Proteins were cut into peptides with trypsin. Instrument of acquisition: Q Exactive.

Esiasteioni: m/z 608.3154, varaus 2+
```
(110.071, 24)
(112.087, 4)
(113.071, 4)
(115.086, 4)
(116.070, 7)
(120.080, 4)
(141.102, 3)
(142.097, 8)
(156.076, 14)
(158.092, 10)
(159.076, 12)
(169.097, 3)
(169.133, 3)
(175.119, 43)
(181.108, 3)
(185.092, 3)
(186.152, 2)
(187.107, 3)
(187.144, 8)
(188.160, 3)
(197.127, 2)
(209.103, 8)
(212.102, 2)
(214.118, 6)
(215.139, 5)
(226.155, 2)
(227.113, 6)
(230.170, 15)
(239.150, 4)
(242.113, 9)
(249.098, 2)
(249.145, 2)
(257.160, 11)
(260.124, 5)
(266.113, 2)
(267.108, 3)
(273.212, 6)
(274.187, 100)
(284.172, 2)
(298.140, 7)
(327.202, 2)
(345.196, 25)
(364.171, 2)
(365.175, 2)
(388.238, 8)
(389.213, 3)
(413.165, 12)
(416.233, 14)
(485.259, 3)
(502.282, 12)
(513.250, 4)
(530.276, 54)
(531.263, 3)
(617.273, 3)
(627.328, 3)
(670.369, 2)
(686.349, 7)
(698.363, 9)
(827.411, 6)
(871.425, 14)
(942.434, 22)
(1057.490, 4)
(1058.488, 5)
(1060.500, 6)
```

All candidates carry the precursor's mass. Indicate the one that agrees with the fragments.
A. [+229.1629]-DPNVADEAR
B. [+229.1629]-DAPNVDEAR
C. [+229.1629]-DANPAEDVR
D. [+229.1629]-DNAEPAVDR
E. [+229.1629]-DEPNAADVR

The answer is C. Ion matches (b and y): 3 for A, 5 for B, 12 for C, 7 for D and 7 for E.

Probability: 90%
Peak identities:
mz,ion
175.119,y1
274.187,y2
389.213,y3
686.349,y6
871.425,y8
345.196,b1
416.233,b2
530.276,b3
627.328,b4
698.363,b5
827.411,b6
942.434,b7
158.092,y1-17
257.160,y2-17
513.250,b3-17
388.238,a2
502.282,a3
670.369,a5
141.102,internal PA-28
169.097,internal PA
212.102,internal NP
298.140,internal PAE
413.165,internal PAED
112.087,immonium R-17
230.170,cleaved tag